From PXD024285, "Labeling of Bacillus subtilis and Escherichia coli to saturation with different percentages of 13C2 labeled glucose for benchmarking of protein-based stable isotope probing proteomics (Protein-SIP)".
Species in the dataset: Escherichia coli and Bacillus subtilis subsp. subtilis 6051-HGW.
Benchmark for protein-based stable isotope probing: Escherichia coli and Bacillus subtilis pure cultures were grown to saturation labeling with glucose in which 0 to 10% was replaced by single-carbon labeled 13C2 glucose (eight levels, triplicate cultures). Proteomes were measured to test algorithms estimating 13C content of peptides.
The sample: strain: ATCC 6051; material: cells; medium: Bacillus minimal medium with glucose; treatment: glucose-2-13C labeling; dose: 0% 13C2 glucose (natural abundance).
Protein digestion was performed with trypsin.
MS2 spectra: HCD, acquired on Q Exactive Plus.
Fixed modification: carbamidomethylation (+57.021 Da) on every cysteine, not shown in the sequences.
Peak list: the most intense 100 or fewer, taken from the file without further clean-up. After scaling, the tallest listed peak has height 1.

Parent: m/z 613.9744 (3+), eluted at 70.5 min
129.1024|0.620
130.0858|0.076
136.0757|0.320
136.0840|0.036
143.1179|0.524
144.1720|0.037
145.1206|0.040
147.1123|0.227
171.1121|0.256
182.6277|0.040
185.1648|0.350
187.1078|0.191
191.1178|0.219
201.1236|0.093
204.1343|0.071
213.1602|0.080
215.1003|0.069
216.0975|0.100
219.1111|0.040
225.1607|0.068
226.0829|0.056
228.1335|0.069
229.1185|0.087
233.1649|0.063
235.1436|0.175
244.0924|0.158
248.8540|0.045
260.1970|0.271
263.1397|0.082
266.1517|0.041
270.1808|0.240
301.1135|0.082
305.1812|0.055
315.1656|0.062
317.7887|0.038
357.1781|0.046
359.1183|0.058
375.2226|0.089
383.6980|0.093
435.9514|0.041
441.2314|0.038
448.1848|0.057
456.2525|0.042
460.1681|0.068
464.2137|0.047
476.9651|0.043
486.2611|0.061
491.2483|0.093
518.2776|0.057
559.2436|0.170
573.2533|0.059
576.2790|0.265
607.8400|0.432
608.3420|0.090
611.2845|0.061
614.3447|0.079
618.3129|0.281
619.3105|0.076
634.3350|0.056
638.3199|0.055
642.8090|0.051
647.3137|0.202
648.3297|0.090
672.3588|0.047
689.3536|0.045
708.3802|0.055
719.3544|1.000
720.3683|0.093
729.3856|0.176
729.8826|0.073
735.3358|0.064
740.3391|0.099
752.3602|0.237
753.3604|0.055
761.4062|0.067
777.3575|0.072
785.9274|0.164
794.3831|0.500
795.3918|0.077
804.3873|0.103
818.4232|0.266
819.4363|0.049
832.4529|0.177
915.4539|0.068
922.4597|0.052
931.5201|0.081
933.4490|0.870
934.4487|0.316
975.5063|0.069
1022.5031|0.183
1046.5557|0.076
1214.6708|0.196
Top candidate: AFKNGEFIDVTNEDLK
Probability: 99%
Calculated monoisotopic mass: 1838.9050 Da
Intensity explained: 44%
Precursor neutral mass: 1838.901 Da
Matched peaks:
mz,ion
147.1123,y1
260.1970,y2
375.2226,y3
618.3129,y5
719.3544,y6
818.4232,y7
933.4490,y8
219.1111,b2
518.2776,b5
647.3137,b6
794.3831,b7
1022.5031,b9
129.1024,y1-18
130.0858,y1-17
486.2611,y4-18
777.3575,b7-17
191.1178,a2
301.1135,internal-NGE
315.1656,internal-VTN
359.1183,internal-NED
448.1848,internal-NGEF
460.1681,internal-TNED
619.3105,y5 iso1
795.3918,b7 iso1
934.4487,y8 iso1
Probably mixed in: GIVLNEPSVVALDKNSGK, charge 3, m/z 614.01; its peaks: b2 171.1121, y2 204.1343, b3 270.1808, y6 648.3297, y8 832.4529, y9 931.5201, y12 1214.6708